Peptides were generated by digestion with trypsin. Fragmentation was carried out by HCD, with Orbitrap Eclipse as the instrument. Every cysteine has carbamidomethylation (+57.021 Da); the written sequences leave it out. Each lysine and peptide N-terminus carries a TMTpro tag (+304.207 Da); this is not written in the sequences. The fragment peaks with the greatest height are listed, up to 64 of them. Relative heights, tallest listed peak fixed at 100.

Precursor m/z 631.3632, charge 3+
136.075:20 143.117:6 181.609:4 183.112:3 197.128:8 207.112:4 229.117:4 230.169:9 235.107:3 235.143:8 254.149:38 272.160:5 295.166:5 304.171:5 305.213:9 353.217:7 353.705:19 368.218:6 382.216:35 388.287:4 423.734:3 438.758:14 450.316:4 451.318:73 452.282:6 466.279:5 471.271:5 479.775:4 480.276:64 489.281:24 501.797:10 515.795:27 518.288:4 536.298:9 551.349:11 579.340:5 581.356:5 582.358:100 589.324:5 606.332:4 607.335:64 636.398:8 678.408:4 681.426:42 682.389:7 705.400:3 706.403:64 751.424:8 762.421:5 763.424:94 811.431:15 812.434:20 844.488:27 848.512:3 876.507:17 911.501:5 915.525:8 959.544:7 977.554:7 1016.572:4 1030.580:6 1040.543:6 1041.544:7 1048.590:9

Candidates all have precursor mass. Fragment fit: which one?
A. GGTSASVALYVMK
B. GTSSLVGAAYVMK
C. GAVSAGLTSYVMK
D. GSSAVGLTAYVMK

D, namely GSSAVGLTAYVMK. Matching the b and y ions to the spectrum gives 6 for A, 7 for B, 5 for C and 13 for D.

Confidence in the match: almost certain, 99%
Peak assignments:
136.075  imm(Y)
207.112  int(AY-CO)
235.107  int(AY)
254.149  int(GLT-H2O)
272.160  int(GLT)
305.213  cleaved tag
451.318  y1
518.288  b3-H2O
536.298  b3
579.340  a4
582.358  y2
589.324  b4-H2O
607.335  b4
678.408  a5
681.426  y3
706.403  b5
763.424  b6
844.488  y4
848.512  a7
876.507  b7
915.525  y5
959.544  b8-H2O
977.554  b8
1016.572  y6
1030.580  b9-H2O
1048.590  b9